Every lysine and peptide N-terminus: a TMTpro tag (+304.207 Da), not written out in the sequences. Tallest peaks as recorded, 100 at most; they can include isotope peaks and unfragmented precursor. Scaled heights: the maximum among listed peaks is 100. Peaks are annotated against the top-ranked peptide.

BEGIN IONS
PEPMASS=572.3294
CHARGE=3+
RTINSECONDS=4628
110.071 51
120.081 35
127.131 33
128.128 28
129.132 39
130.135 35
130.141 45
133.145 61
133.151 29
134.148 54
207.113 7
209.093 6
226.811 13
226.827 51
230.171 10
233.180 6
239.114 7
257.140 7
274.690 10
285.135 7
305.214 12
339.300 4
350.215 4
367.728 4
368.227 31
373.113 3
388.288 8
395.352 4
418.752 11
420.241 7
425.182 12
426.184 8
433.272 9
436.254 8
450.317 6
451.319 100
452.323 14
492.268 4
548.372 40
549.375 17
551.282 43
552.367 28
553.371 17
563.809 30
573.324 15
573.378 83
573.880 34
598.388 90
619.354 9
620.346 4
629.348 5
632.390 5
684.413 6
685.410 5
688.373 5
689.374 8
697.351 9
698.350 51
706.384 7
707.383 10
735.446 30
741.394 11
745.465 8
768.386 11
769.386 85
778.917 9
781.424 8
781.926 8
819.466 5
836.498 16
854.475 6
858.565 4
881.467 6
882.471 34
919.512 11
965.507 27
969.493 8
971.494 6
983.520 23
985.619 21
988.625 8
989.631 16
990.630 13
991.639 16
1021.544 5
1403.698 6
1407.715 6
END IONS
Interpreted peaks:
| m/z | ion |
|---|---|
| 451.32 | y1 +K |
| 548.37 | y2 +P |
| 274.69 | y2^2 |
| 433.27 | b1 +Q |
| 619.35 | b2 +W |
| 706.38 | b3 +S |
| 819.47 | b4 +L |
| 688.37 | b3-18 |
| 120.08 | immonium F |
| 305.21 | whole tag |
| 127.13 | reporter |
| 128.13 | reporter |
| 129.13 | reporter |
| 130.14 | reporter |
| 130.14 | reporter |
| 133.15 | reporter |
| 133.15 | reporter |
| 134.15 | reporter |
| 452.32 | y1 M+1 |
| 549.38 | y2 M+1 |
Top hit: QWSLSNFPK
How sure: 98%
Competing matches: none close
Chemical formula: C68[13C]14H125N15[15N]4O20; Theoretical neutral mass: 1713.9699 Da; Precursor error: -2.1 ppm; Explained intensity: 34%; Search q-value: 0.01; Protein match: Outer membrane protein beta-barrel domain-containing protein (Bd0100, Q6MRI0); Protein positions: 75-83; Protein's organism: Bdellovibrio bacteriovorus; Precursor neutral mass: 1713.966 Da

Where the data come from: Source species: Bdellovibrio bacteriovorus HD100. Sample conditions: strain: HD100 and K-12 MG1655; material: cell pellet; genotype: wild type; medium: Ca/HEPES buffer. Enzyme: trypsin. Acquired on Orbitrap Fusion Lumos.